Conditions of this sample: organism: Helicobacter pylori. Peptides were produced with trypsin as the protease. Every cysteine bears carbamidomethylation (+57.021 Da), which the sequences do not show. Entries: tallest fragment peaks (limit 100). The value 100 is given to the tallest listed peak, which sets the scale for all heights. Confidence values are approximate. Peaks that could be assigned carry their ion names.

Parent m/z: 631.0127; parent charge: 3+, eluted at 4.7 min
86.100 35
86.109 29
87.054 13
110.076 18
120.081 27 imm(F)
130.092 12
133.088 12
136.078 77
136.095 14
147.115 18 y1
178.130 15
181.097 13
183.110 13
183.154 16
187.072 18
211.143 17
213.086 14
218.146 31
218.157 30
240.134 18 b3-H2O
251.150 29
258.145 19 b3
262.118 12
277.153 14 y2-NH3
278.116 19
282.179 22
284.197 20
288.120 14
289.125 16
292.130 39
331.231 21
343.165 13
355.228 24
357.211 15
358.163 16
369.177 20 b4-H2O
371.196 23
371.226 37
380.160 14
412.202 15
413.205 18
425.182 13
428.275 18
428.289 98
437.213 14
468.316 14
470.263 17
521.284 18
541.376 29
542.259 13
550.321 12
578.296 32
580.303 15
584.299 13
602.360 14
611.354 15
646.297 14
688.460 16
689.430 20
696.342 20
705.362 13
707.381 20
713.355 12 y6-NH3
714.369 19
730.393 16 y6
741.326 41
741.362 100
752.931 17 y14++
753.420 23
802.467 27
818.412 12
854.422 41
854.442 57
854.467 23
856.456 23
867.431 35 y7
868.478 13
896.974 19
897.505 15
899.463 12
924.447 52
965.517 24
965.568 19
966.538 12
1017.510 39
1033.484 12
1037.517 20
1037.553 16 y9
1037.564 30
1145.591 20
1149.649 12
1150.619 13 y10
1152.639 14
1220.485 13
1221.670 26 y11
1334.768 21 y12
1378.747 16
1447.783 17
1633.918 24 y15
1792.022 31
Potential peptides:
1) VGTEGLLAILGHELGHFK (90%)
Molecular formula: C87H139N23O24 | Monoisotopic mass: 1890.0363 Da | Precursor error: -10.6 ppm | Precursor neutral mass: 1890.016 Da | Order not shown by the fragments: V1-T3, G5-L6, L10-G11, E13-F17